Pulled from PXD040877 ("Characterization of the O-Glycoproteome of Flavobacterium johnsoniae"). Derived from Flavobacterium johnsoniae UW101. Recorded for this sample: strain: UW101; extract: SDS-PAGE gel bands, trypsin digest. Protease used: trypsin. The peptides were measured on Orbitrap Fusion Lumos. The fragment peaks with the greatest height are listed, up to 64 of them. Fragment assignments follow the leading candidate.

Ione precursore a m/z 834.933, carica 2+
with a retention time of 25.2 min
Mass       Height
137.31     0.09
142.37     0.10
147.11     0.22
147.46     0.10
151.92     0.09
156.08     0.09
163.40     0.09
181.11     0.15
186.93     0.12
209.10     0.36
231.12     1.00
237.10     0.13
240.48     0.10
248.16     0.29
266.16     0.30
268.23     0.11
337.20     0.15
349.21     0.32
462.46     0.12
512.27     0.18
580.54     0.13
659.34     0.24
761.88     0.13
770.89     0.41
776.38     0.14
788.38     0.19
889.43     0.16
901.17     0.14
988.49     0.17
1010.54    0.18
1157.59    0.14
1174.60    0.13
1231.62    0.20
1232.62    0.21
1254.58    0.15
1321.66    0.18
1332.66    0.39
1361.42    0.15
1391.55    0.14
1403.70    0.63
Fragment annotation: y1 +K = 147.11; y2 +T = 248.16; y3 +T = 349.21; y4 +Y = 512.27; y5 +F = 659.34; y6 +E = 788.38; y7 +T = 889.43; y8 +V = 988.49; y10 +SV = 1174.60; y11 +G = 1231.62; y12 +T = 1332.66; y13 +A = 1403.70; y14++ +H = 770.89; b2 +KH = 266.16; b3 +A = 337.20; b10 = 1010.54; b11 +F = 1157.59; b14++ +YTT = 761.88; int(HA-CO) = 181.11; int(HA) = 209.10; y11 isotope = 1232.62
Match: KHATGSVVTEFYTTK (confidence 99%)
Formula: C75H117N19O24 | Monoisotopic mass: 1667.8519 Da | Share of listed intensity explained: 62% | Bond coverage: 13 of 14 | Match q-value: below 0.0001 | Protein's organism: Flavobacterium johnsoniae | Residues the ladder does not order: S6-V7